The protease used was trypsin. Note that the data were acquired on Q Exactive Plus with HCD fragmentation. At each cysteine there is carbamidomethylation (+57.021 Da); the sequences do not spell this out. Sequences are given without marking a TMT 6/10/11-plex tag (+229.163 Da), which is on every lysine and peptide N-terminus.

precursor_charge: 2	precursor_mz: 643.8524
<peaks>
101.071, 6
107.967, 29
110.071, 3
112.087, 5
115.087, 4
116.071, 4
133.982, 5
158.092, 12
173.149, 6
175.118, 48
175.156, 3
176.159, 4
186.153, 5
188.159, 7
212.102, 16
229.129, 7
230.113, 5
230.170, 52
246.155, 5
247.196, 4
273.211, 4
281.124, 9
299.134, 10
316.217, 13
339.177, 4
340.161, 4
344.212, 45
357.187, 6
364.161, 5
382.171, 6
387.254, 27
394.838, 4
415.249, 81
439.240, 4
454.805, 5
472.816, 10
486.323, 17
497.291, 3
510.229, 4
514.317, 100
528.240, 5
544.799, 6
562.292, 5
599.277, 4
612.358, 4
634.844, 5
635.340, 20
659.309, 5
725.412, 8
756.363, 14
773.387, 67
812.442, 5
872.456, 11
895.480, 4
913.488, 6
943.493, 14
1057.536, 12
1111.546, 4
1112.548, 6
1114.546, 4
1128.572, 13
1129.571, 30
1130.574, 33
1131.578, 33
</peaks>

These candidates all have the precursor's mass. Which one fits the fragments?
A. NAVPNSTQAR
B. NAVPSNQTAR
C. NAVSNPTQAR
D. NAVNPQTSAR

NAVPNSTQAR, listed as A.

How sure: 0.99
Fragment annotation:
- 101.071: imm Q
- 112.087: imm R-17
- 158.092: y1-17
- 175.118: y1
- 212.102: internal PN
- 229.129: y2-17
- 230.113: internal TQ
- 230.170: tag ion
- 246.155: y2
- 281.124: internal PNS-18
- 299.134: internal PNS
- 316.217: a1
- 344.212: b1
- 357.187: y3-17
- 387.254: a2
- 415.249: b2
- 486.323: a3
- 497.291: b3-17
- 514.317: b3
- 528.240: internal PNSTQ
- 562.292: y5
- 599.277: internal PNSTQA
- 634.844: p-18^2
- 635.340: p-17^2
- 659.309: y6-17
- 725.412: b5
- 756.363: y7-17
- 773.387: y7
- 812.442: b6
- 872.456: y8
- 895.480: b7-18
- 913.488: b7
- 943.493: y9